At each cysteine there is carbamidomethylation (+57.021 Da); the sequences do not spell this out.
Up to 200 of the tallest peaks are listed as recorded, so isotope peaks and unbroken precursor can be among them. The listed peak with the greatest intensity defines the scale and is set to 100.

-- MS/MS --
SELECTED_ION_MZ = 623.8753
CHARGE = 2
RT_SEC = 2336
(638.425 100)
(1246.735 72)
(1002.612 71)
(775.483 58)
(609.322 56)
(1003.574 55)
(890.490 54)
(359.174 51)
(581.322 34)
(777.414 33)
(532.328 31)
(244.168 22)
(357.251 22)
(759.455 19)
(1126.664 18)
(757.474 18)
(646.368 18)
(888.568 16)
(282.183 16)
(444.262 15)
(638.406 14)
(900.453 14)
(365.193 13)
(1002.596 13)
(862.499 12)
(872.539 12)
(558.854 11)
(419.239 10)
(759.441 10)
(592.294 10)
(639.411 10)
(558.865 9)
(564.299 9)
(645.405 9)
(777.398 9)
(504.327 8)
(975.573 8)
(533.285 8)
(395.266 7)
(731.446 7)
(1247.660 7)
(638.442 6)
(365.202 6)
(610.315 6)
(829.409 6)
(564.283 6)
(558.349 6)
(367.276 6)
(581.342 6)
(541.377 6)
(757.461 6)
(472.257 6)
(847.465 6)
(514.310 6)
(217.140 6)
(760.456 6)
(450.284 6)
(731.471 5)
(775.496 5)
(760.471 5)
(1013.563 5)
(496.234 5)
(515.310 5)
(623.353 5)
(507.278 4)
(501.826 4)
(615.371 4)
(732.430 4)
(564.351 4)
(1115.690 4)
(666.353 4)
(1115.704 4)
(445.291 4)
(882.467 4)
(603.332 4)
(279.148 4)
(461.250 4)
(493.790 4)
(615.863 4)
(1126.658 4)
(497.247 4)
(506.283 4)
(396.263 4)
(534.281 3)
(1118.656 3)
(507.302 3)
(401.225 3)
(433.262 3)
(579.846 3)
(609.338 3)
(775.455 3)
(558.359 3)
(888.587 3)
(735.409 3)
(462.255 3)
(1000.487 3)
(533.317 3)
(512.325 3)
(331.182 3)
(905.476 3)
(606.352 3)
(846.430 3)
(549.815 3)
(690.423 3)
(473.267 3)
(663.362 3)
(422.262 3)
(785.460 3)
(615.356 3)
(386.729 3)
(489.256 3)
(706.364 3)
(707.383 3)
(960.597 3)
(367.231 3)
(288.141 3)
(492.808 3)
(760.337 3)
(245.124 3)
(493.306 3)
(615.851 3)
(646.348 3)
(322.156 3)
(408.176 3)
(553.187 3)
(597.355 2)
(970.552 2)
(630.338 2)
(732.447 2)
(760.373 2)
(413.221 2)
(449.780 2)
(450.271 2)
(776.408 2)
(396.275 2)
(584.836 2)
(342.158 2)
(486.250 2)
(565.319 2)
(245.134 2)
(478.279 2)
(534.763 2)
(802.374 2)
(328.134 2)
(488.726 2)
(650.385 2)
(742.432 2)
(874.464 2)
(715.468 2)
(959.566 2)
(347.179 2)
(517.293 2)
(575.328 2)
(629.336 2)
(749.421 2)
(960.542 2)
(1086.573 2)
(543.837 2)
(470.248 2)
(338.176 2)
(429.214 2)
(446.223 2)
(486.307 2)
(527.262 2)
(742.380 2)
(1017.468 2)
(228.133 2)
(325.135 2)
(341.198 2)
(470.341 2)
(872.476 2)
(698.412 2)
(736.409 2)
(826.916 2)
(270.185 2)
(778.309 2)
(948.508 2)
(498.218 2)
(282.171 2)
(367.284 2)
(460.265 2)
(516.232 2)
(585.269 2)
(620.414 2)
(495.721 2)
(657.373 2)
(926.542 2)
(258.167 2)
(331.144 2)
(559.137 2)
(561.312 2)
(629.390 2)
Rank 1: MINIHPALLPK
Conf.: 0.99
Chemical formula: C58H99N15O13S
Monoisotopic mass: 1245.7267 Da
Mass error: +7.5 ppm
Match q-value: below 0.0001
Measured neutral mass: 1245.736 Da
Explained peaks:
* 638.43 = y6
* 1246.74 = p
* 1002.61 = y9
* 775.48 = y7
* 609.32 = b5
* 1003.57 = b9
* 890.49 = b8
* 359.17 = b3
* 581.32 = a5
* 777.41 = b7
* 244.17 = y2
* 357.25 = y3
* 888.57 = y8
* 282.18 = int PAL
* 444.26 = a4
* 365.19 = int NIH
* 862.50 = a8
* 419.24 = int IHPA
* 592.29 = b5-NH3
* 395.27 = int PALL
* 558.35 = y10++
* 541.38 = y5
* 472.26 = b4
* 217.14 = a2
* 1115.69 = y10
* 615.86 = p-NH3++ M+1
* 331.18 = a3
* 615.36 = p-NH3++
* 706.36 = b6
* 760.37 = b7-NH3
* 245.13 = b2
* 478.28 = int INIH
* 228.13 = int IN
* 470.34 = y4
* 872.48 = b8-H2O

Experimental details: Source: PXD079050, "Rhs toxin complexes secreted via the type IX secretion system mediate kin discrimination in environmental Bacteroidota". Biological source: Chryseobacterium nematophagum. Conditions of this sample: material: culture supernatant (secreted proteins); time: overnight culture; extract: TCA precipitation. Protease for the digest: trypsin. Note that the instrument was timsTOF HT.